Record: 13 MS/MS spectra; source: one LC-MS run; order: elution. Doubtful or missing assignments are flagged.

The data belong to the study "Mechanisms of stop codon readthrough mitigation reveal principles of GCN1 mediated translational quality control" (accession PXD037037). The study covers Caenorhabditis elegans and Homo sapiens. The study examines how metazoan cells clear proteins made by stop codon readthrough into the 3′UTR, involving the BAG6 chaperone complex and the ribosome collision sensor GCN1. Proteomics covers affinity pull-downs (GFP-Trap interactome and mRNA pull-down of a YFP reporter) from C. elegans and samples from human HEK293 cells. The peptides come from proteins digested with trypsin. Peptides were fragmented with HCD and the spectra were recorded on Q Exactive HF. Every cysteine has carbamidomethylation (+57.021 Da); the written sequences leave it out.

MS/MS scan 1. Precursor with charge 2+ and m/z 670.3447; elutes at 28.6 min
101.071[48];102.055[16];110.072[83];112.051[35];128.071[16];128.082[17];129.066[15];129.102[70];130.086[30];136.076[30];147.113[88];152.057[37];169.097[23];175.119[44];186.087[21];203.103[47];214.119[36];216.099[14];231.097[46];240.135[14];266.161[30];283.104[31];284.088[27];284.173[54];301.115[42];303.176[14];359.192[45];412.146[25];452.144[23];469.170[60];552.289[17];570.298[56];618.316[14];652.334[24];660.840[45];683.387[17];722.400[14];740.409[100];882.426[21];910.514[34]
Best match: QGDQGIGIGTQHK picked at isotope +1
Match probability: 99%
Next best: none in contention
Modified residues: none
Formula: C55H91N19O20
Monoisotopic mass: 1337.6688 Da
Order taken from the database: Q1-G2, G5-I6, G9-Q11
Annotated peaks: a1 101.071; Imm-H 110.072; y1-H2O 129.102; y1-NH3 130.086; y1 147.113; b2 186.087; y2-H2O 266.161; b3-H2O 283.104; b3-NH3 284.088; y2 284.173; b3 301.115; b4-NH3 412.146; b5-NH3 469.170; y5-H2O 552.289; y5 570.298; parent-H2O++ 660.840; y6 683.387; y7-H2O 722.400; y7 740.409; y9 910.514

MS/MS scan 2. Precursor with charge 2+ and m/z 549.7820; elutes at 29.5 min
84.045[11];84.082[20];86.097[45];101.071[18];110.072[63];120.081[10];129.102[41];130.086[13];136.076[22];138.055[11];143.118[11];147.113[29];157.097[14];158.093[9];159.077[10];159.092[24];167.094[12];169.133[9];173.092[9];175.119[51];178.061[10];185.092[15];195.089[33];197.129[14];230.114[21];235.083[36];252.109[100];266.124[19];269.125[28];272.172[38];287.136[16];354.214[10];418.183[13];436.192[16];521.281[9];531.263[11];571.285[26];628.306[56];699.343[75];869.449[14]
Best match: GATGIAGPP(+15.99)GER
Match probability: 65%
Next best: none in contention
Annotated peaks: Imm-E-H2O 84.045; Imm-L/I 86.097; a2 101.071; y1-NH3 158.093; y1 175.119; b3 230.114; b4-H2O 269.125; b4 287.136; y5 571.285; y6 628.306; y7 699.343; y9 869.449

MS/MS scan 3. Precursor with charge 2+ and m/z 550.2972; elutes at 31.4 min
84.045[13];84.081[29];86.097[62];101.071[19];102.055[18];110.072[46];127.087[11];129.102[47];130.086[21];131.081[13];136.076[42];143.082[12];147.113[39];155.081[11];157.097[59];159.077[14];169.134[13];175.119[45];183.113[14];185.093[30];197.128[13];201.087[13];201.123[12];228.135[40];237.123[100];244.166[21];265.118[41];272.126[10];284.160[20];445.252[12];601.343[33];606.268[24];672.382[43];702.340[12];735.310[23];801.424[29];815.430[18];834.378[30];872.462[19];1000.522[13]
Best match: SPVIQDQSPK picked at isotope +1
Match probability: 99%
Next best: none in contention
Modified residues: none
Formula: C47H79N13O17
Monoisotopic mass: 1097.5717 Da
Order taken from the database: S1-P2, Q5-S8
Annotated peaks: Imm-Q-NH3 84.045; Imm-K-NH3 84.081; Imm-L/I 86.097; Imm-Q 101.071; y1-H2O 129.102; y1-NH3 130.086; y1 147.113; a2 157.097; b2 185.093; y2 244.166; b3 284.160; y6 702.340; y7 815.430

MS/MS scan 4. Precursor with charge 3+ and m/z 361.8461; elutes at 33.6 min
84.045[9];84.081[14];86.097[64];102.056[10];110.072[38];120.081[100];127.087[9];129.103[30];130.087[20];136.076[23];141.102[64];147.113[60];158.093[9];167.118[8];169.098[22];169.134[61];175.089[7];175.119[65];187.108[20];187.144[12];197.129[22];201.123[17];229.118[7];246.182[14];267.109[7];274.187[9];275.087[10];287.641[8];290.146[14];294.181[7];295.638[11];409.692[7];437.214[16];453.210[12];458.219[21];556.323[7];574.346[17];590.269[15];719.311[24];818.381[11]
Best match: APPVEH(+15.99)FDR
Match probability: 75%
Next best: none in contention
Annotated peaks: Imm-E-H2O 84.045; Imm-E 102.056; Imm-H 110.072; Imm-F 120.081; a2 141.102; y1-NH3 158.093; b2 169.098; PV-CO internal 169.134; y1 175.119; PV internal 197.129; VE-CO internal 201.123; VE internal 229.118; y2 290.146; PPV internal 294.181; y4++ 295.638; y6++ 409.692; y3 437.214; y7++ 458.219; y4 590.269; y5 719.311; y6 818.381

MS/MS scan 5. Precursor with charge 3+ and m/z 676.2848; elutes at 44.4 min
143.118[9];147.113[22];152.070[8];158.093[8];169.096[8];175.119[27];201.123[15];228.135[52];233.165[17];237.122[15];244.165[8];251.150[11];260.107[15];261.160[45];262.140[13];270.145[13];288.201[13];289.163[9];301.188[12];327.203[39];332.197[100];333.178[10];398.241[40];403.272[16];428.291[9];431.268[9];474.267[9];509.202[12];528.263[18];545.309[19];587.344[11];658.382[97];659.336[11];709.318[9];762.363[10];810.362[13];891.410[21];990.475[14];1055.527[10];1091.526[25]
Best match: HLDACETM(+15.99)GNATSICSDK picked at isotope +1
Match probability: 90%
Next best: none in contention
Modified residues: oxidation on M8
Formula: C78H128N24O33S3
Monoisotopic mass: 2024.8238 Da
Order taken from the database: H1-L2, D3-A11, S13-I14, C15-S16
Annotated peaks: y1 147.113; b2 251.150; y2 262.140; y4 509.202; y6 709.318; y7 810.362

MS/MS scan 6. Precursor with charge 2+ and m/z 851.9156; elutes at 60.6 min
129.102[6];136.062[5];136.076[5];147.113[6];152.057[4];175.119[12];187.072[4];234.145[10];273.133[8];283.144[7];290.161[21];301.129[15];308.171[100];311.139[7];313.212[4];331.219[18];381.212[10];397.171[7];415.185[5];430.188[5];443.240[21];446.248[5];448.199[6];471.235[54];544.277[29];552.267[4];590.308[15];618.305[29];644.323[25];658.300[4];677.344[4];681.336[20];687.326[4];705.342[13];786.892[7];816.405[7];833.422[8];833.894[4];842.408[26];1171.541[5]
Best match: EGIDVNSNVVNDDRR picked at isotope +1
Match probability: 90%
Next best: none in contention
Modified residues: none
Formula: C67H112N24O28
Monoisotopic mass: 1700.8078 Da
Order taken from the database: I3-D4, V5-D12
Annotated peaks: y1 175.119; b2 187.072; y2-H2O 313.212; y2 331.219; b4-H2O 397.171; b4 415.185; y3 446.248; y11++ 644.323; y5-NH3 658.300; y14++ 786.892; parent-H2O++ 842.408; y10-NH3 1171.541

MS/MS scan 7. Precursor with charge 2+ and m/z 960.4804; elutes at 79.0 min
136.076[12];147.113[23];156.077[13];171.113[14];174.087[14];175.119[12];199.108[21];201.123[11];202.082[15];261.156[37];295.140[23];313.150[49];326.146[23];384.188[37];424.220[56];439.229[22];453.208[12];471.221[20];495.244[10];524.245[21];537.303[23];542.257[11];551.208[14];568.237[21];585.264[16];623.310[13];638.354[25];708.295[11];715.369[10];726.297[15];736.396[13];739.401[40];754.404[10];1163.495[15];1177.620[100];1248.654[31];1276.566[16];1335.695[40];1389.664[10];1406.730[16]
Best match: VTTTQILN(+0.98)SSSEYSSSSK
Match probability: 15%
Next best: VTTTQILNSSSEYSSSSK picked at isotope +1 10%; ENRVDENAIQQFESLK 5%
Annotated peaks for the first candidate: Imm-Y 136.076; y1 147.113; b2 201.123; y5 495.244; y11 1163.495; y12 1276.566; y13 1389.664

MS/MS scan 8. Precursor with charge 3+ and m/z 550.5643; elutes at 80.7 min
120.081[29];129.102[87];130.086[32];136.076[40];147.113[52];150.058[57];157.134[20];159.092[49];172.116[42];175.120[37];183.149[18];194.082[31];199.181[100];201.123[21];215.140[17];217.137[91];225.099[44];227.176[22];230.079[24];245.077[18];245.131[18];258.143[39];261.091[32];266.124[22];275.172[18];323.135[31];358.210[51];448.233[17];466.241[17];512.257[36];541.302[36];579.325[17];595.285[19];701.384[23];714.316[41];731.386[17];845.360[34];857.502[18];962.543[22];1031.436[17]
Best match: MLEDEWMSDHAER picked at isotope +1
Match probability: 99%
Next best: none in contention
Modified residues: none
Formula: C68H101N19O25S2
Monoisotopic mass: 1647.6657 Da
Order taken from the database: M1-L2, E3-E5, S8-D9, H10-E12
Annotated peaks: Imm-W 159.092; y1 175.120; a2 217.137; b2 245.131; y4 512.257; y6 714.316; y7 845.360; y8 1031.436

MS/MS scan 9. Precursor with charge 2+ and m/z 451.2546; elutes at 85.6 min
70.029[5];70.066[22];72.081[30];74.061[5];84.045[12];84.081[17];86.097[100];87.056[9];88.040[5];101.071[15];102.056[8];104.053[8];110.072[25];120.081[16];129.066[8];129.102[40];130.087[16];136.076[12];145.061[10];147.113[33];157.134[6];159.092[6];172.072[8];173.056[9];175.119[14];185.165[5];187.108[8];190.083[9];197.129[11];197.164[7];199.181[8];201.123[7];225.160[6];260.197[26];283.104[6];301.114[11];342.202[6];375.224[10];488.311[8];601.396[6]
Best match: N(+0.98)GQIIDLK
Match probability: 95%
Next best: none in contention
Modified residues: deamidation on N1
Formula: C39H68N10O14
Monoisotopic mass: 900.4916 Da
Mass error: +3.3 ppm
Order taken from the database: N1-G2
Annotated peaks: Imm-Q-NH3 84.045; Imm-K-NH3 84.081; Imm-L/I 86.097; a1 88.040; Imm-Q 101.071; y1-H2O 129.102; y1-NH3 130.087; a2 145.061; y1 147.113; b2 173.056; y2 260.197; b3-H2O 283.104; b3 301.114; IID internal 342.202; y3 375.224; y4 488.311; y5 601.396

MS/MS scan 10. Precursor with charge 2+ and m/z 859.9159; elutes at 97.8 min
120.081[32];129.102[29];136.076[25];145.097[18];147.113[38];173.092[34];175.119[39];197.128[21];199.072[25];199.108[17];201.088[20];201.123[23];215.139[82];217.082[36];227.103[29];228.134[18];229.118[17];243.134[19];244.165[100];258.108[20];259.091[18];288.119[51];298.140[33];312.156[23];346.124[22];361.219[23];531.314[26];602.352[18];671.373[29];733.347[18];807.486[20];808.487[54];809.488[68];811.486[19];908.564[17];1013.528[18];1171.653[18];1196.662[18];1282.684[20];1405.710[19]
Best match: EISEEEAEQAASSIPK picked at isotope +1
Match probability: 80%
Next best: none in contention
Annotated peaks: y1-H2O 129.102; y1 147.113; a2 215.139; b2 243.134; y2 244.165; b3-H2O 312.156; SEE internal 346.124; y5 531.314; y6 602.352

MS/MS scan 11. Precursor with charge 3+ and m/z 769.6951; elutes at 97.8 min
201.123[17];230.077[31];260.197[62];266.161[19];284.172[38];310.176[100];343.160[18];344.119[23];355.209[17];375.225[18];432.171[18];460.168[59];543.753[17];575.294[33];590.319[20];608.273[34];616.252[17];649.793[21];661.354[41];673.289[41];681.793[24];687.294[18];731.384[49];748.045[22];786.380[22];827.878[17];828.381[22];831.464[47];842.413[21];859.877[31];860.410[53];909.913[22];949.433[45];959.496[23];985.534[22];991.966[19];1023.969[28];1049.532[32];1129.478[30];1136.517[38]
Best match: NDNVPHM(+15.99)YAAFAVEGVGYAHK picked at isotope +1
Match probability: 80%
Next best: NDNVP(+15.99)HMYAAFAVEGVGYAHK picked at isotope +1 5%
Annotated peaks for the first candidate: b2 230.077; y2-H2O 266.161; y2 284.172; EGVG internal 343.160; b3 344.119; y3 355.209; y5 575.294; PHM(+15.99)YA internal 616.252; PHM(+15.99)YAA internal 687.294; y7 731.384; y8-H2O 842.413; y9 959.496; b10 1129.478

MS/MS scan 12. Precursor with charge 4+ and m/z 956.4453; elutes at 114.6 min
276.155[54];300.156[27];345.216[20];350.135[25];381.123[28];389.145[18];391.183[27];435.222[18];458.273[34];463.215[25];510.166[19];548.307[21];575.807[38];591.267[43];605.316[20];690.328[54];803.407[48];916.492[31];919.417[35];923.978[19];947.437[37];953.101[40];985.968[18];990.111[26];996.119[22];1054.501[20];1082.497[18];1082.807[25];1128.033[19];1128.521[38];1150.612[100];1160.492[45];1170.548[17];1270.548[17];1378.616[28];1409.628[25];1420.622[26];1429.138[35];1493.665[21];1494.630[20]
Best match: ILEGYCVETGGGQSDFHANESYQQPHLIVAEDEK picked at isotope +2
Match probability: 90%
Next best: none in contention
Modified residues: only the fixed ones
Formula: C165H246N44O59S
Monoisotopic mass: 3819.7322 Da
Order taken from the database: I1-Y5, C6-V7, G10-D15, A18-Q24, P25-H26, A30-E31, E33-K34
Annotated peaks: y2 276.155; LEG internal 300.156; EGY internal 350.135; GYC internal 381.123; CVE internal 389.145; y3 391.183; LEGY internal 463.215; EGYC internal 510.166; y10++ 575.807; y5 591.267; y6 690.328; y7 803.407; y8 916.492; y25+++ 919.417; y26+++ 953.101; y17++ 985.968; y27+++ 996.119; y18++ 1054.501; y29+++ 1082.497; y19++ 1128.033; y10 1150.612; y25++ 1378.616; y26-NH3++ 1420.622; y26++ 1429.138; y27++ 1493.665

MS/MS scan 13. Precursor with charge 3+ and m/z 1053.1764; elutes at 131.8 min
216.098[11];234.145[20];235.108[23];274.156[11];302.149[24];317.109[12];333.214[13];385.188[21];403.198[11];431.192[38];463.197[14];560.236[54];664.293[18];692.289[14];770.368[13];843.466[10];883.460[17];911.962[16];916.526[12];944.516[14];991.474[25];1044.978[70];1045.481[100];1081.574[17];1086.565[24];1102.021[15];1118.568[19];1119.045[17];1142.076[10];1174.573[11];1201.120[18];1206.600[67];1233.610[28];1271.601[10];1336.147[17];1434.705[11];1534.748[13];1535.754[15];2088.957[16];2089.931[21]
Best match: DFSDNLTQGLQDSTGVHM(+15.99)IHTGEQLLQR picked at isotope +1
Match probability: 55%
Next best: none in contention
Annotated peaks: a2 235.108; a6 664.293; b6 692.289; y7 843.466; y16++ 911.962; y8 944.516; y9 1081.574; y20-CH4SO++ 1086.565; y20++ 1118.568